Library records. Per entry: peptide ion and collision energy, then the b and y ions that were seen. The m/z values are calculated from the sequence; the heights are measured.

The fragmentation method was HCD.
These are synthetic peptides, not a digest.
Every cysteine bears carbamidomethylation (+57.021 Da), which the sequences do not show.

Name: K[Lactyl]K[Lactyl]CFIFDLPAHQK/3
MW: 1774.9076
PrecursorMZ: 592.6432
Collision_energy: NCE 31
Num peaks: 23
147.113 23 y1+
201.123 25 b2++
206.619 2 y3++
275.171 6 y2+
290.664 29 y5++
347.206 15 y6++
401.239 28 b2+
404.719 2 y7++
412.230 21 y3+
478.253 6 y8++
483.267 13 y4+
561.270 1 b3+
580.320 100 y5+
682.850 1 b10++
688.345 3 y11++
693.404 29 y6+
708.339 1 b4+
808.431 23 y7+
821.423 2 b5+
955.500 23 y8+
968.491 1 b6+
1068.584 2 y9+
1364.692 1 b10+

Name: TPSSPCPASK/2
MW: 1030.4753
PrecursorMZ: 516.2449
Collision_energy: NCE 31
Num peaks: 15
147.113 35 y1+
199.108 42 b2+
234.145 14 y2+
286.140 10 b3+
305.182 6 y3+
330.163 16 y6++
402.235 31 y4+
417.195 3 y8++
465.721 100 y9++
470.225 4 b5+
562.265 6 y5+
659.318 63 y6+
746.350 43 y7+
833.382 63 y8+
930.435 12 y9+

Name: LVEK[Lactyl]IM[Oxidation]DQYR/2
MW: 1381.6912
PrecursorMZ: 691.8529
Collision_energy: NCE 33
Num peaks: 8
175.119 100 y1+
213.160 61 b2+
338.182 28 y2+
342.202 17 b3+
466.241 24 y3+
728.303 21 y5+
841.387 30 y6+
1045.523 18 b8+

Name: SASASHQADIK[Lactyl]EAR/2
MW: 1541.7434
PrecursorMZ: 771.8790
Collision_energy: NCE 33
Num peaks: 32
159.076 18 b2+
175.119 16 y1+
246.108 21 b3+
246.156 36 y2+
317.146 5 b4+
335.151 1 b7++
375.199 11 y3+
404.178 5 b5+
501.764 1 y8++
541.237 18 b6+
570.294 44 y9++
575.315 19 y4+
613.810 17 y10++
649.328 12 y11++
669.295 23 b7+
684.823 3 b13++
688.399 54 y5+
692.844 27 y12++
728.363 5 y13++
740.332 8 b8+
803.426 32 y6+
855.359 18 b9+
874.463 96 y7+
968.443 9 b10+
1002.521 100 y8+
1139.580 46 y9+
1168.559 5 b11+
1226.612 33 y10+
1297.602 11 b12+
1297.650 11 y11+
1368.639 2 b13+
1384.682 6 y12+